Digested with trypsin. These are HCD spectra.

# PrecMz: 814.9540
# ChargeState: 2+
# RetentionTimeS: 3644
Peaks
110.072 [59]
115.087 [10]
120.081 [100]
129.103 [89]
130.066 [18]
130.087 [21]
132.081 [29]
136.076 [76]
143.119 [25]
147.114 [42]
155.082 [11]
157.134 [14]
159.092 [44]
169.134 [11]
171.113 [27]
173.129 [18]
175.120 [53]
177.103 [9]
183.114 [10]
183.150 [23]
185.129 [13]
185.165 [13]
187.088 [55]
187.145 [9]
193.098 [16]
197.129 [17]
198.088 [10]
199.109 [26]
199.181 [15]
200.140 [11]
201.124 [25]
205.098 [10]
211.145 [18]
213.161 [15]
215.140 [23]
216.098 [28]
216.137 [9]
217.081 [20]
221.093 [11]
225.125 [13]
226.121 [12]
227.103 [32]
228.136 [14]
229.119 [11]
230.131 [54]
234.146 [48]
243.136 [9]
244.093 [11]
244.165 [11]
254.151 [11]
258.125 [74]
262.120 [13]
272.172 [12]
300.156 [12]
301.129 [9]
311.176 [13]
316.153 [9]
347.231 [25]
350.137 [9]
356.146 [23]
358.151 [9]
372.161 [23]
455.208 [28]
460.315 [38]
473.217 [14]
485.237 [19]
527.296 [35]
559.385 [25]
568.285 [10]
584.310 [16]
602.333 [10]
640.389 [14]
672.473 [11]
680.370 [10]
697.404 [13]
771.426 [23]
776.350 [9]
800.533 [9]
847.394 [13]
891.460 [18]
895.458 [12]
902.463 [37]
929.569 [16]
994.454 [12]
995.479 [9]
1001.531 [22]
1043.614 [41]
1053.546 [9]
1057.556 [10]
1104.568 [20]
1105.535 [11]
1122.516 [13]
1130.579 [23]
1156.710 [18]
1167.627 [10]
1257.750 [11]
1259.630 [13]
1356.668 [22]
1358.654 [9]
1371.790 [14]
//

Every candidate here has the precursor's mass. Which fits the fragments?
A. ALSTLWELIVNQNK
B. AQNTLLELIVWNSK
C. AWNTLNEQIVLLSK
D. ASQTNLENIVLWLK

The answer is C, AWNTLNEQIVLLSK. Matched b and y ions by option: 3 for A, 2 for B, 14 for C and 1 for D.

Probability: 99%
Matched peaks:
- y1, 147.114
- y2, 234.146
- y3, 347.231
- y4, 460.315
- y5, 559.385
- y6, 672.473
- y7, 800.533
- y8, 929.569
- y9, 1043.614
- y10, 1156.710
- y11, 1257.750
- y12, 1371.790
- b2, 258.125
- b4, 473.217
- y1-H2O, 129.103
- y1-NH3, 130.087
- y2-H2O, 216.137
- b4-H2O, 455.208
- b5-H2O, 568.285
- a2, 230.131
- internal LNEQ, 485.237
- imm. W, 159.092